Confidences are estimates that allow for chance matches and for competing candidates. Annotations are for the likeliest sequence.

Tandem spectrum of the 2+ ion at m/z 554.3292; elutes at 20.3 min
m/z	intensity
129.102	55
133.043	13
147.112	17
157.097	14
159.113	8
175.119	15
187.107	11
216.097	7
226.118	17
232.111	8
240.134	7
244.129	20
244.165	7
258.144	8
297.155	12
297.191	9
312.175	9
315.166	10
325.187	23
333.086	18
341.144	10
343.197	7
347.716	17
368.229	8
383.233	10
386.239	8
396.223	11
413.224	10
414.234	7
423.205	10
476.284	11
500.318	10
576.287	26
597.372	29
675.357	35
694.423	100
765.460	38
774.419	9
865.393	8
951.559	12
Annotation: 147.112 (y1+); 500.318 (y4+); 597.372 (y5+); 694.423 (y6+); 347.716 (y6++); 765.460 (y7+); 383.233 (y7++); 951.559 (y9+); 476.284 (y9++); 157.097 (b2+); 244.129 (b3+); 343.197 (b4+); 414.234 (b5+); 386.239 (y3-NH3+); 226.118 (b3-H2O+); 325.187 (b4-H2O+); 396.223 (b5-H2O+); 129.102 (a2+); 159.113 (internal VS-CO); 187.107 (internal VS); 240.134 (internal SVA-H2O); 258.144 (internal SVA)
Possible identities:
1. GVSVAPPPQKK: 0.99
PTMs: none
Elemental formula: C50H86N14O14
Mass error: -0.9 ppm
Bond coverage: 7 of 10
Protein: Uncharacterized protein (AXG93_2255s1120, A0A176W6X8)
Measured neutral mass: 1106.644 Da
Stretches of unproven order: G1-V2, P8-K10

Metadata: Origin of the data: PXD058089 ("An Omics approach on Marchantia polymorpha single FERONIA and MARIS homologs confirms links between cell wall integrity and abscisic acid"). The sample was prepared from Marchantia polymorpha. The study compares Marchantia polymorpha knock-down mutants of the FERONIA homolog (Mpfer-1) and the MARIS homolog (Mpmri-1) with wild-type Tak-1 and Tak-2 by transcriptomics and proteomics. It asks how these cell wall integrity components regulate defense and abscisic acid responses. Sample details: run type: fraction series; material: thallus with rhizoids; pooled conditions: Tak-1, Tak-2, Mpfer-1, Mpmri-1; extract: strong cation exchange fractionation; fraction: SCX fraction 7. Proteins were subjected to digestion with trypsin. These are HCD spectra acquired on Q Exactive Plus.